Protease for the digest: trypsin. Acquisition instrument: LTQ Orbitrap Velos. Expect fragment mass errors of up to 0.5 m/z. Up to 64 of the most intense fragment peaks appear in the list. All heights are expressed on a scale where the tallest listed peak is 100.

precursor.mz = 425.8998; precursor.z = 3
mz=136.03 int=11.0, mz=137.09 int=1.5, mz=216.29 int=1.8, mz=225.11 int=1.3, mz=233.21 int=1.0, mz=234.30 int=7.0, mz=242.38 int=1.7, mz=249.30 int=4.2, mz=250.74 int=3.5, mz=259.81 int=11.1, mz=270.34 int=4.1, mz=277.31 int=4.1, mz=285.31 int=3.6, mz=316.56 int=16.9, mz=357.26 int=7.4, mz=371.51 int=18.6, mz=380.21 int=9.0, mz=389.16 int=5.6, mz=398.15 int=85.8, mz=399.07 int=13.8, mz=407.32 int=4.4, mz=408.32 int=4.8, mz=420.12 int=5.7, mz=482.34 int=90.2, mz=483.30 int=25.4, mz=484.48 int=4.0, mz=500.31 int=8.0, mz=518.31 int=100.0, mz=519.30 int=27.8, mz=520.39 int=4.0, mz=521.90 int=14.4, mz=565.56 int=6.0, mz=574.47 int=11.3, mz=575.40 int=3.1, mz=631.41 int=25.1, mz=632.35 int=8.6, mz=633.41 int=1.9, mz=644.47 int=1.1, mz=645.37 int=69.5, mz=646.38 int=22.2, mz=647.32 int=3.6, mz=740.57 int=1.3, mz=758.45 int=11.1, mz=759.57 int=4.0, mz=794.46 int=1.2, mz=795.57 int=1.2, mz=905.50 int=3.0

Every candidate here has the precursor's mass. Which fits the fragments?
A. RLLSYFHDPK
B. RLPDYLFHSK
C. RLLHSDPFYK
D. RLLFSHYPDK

Chosen: B (RLPDYLFHSK).

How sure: 99%
Fragment annotation:
518.31 y4
482.34 b4
398.15 y6 2+
645.37 b5
519.30 y4 13C
483.30 b4 13C
631.41 y5
646.38 b5 13C
316.56 y5 2+
521.90 b8 2+
259.81 y4 2+ or y6-H2O 3+
758.45 b6
136.03 imm. Y
632.35 y5 13C
500.31 y4-H2O
234.30 y2
565.56 b9 2+
420.12 parent-H2O 3+
270.34 b2
759.57 b6 13C
905.50 b7
794.46 y6